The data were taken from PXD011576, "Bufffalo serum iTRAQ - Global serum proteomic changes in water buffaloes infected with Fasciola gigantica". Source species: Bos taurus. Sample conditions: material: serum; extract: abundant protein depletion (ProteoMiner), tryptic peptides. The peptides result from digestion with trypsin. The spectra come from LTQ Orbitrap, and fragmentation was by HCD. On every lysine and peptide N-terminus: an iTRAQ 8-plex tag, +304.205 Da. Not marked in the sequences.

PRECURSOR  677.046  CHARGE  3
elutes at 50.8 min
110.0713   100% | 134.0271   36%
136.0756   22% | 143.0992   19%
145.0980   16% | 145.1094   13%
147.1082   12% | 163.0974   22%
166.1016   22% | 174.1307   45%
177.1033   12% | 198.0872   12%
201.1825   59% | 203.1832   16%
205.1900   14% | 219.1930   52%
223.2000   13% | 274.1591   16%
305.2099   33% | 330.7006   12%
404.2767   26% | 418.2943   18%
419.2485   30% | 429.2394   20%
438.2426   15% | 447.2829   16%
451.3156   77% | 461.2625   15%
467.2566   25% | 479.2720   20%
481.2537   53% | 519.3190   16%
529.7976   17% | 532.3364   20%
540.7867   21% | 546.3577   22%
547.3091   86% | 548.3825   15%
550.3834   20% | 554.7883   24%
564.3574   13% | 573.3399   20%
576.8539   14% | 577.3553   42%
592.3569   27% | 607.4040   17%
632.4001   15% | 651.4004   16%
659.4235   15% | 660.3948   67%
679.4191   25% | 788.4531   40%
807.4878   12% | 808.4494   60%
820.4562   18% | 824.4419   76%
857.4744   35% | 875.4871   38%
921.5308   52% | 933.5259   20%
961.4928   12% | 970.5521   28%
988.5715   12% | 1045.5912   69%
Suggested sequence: VQFELHYQEVK selected as M+1
Est. probability: 90%
Mods: only the fixed ones; Elemental formula: C80[13C]14H146N22[15N]2O25; Theoretical neutral mass: 2027.1301 Da; Matched intensity: 26%; Bond coverage: 8 of 10; Neutral mass: 2028.116 Da (M+1 peak); Residues whose order the peaks leave open: F3-E4, Q8-E9
Peak annotations:
| m/z | ion |
|---|---|
| 451.3156 | y1 |
| 550.3834 | y2 |
| 807.4878 | y4 |
| 970.5521 | y5 |
| 404.2767 | b1 |
| 532.3364 | b2 |
| 808.4494 | b4 |
| 921.5308 | b5 |
| 529.7976 | b6^2+ |
| 651.4004 | a3 |
| 110.0713 | Imm-H |
| 136.0756 | Imm-Y |
| 305.2099 | intact tag |